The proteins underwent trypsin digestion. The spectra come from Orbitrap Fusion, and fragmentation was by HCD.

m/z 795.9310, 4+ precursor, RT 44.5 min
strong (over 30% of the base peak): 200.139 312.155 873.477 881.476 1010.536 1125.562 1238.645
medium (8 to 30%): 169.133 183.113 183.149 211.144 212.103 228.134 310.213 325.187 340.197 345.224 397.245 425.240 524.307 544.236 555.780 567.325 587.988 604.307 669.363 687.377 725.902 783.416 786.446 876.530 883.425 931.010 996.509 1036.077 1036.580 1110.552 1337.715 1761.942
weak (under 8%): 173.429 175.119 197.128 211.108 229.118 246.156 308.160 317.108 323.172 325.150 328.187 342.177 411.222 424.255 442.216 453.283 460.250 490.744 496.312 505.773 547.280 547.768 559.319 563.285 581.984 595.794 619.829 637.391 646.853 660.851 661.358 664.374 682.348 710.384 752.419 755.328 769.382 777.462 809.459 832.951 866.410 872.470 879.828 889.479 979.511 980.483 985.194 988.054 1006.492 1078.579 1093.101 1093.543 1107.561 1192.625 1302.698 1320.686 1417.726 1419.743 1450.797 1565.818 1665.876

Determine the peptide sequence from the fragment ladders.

Charge 4+ and m/z 795.9310 put the neutral mass of the precursor at 3179.695 Da.

Stepping through the y ions from the C-terminus, beginning from water plus a proton (19.018):
y1 175.119: +156.101 = R
y2 246.156: +71.037 = A
y3 345.224: +99.068 = V
y4 460.250: +115.026 = D
y5 559.319: +99.069 = V
y6 687.377: +128.058 = Q
y7 786.446: +99.069 = V
y8 873.477: +87.031 = S
y9 1010.536: +137.059 = H
y10 1125.562: +115.026 = D
y11 1238.645: +113.083 = L/I
y12 1337.715: +99.070 = V
y13 1450.797: +113.082 = L/I
y14 1565.818: +115.021 = D
y16 1761.942: +196.124 = a gap that fits P + V (order open)
The gap from the last y ion to the whole peptide (MH+) is 1418.76, which corresponds to residues left unassigned

b series, N-terminal residue first, counted from a proton (1.007):
b2 228.134: +227.127 = a gap that fits A + R, or L/I + N, or Q + V (order open)
b3 342.177: +114.043 = N
b5 544.236: +202.059 = a gap that fits A + M, or C + V, or D + S (order open)
b7 755.328: +211.092 = a gap that fits N + P (order open)
b8 883.425: +128.097 = K
b9 996.509: +113.084 = L/I
b10 1110.552: +114.043 = N
b12 1320.686: +210.134 = a gap that fits L/I + P (order open)

Given the precursor mass, the b ion at 1320.686 and the y ion at 1761.942 break bonds that are 99.08 apart: V

Combined: [227.127 Da]N[202.059 Da][211.092 Da]KLN[210.134 Da]V[196.124 Da]DLVLDHSVQVDVAR. These steps give only the mass of each gap. L = Leu or Ile.

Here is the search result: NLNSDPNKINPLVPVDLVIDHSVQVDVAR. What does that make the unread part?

227.127 Da is NL, whose residues add up to 227.127.
202.059 Da is SD, whose residues add up to 202.059.
211.092 Da is PN, whose residues add up to 211.096.
210.134 Da is PL, whose residues add up to 210.137.
196.124 Da is PV, whose residues add up to 196.121.
Total: 3179.694 Da calculated, 3179.695 Da from the precursor.

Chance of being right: 99%
Fragment matches: {"int. VP-28": 169.133, "y1": 175.119, "int. PL-28": 183.149, "int. VP": 197.128, "a2": 200.139, "b2-17": 211.108, "int. PL": 211.144, "int. PN": 212.103, "b2": 228.134, "int. DL": 229.118, "y2": 246.156, "int. PLV": 310.213, "int. PVD": 312.155, "int. NSD": 317.108, "b3-17": 325.150, "int. INP": 325.187, "int. VDL": 328.187, "int. PNK": 340.197, "b3": 342.177, "y3": 345.224, "int. VPVD": 411.222, "int. NPLV": 424.255, "int. PVDL": 425.240, "b8^2+": 442.216, "int. PNKI": 453.283, "y4": 460.250, "y9^2+": 505.773, "int. PVDLV": 524.307, "b5": 544.236, "b10^2+": 555.780, "y5": 559.319, "y10^2+": 563.285, "int. PNKIN": 567.325, "y16^3+": 587.988, "b11-17^2+": 595.794, "b11^2+": 604.307, "y11^2+": 619.829, "int. PVDLVI": 637.391, "b12^2+": 660.851, "b12^2+ 13C": 661.358, "int. PNKINP": 664.374, "y12^2+": 669.363, "y6": 687.377, "b13^2+": 710.384, "y13^2+": 725.902, "b7": 755.328, "y14^2+": 783.416, "y7": 786.446, "y22^3+": 809.459, "y15^2+": 832.951, "y16-18^2+": 872.470, "y8": 873.477, "y24^3+": 879.828, "y16^2+": 881.476, "b8": 883.425, "y17^2+": 931.010, "y27^3+": 985.194, "b9": 996.509, "y9": 1010.536, "y19^2+": 1036.077, "y19^2+ 13C": 1036.580, "y20^2+": 1093.101, "y10-18": 1107.561, "b10": 1110.552, "y10": 1125.562, "y11": 1238.645, "b12": 1320.686, "y12": 1337.715, "y13": 1450.797, "y14": 1565.818, "y16": 1761.942}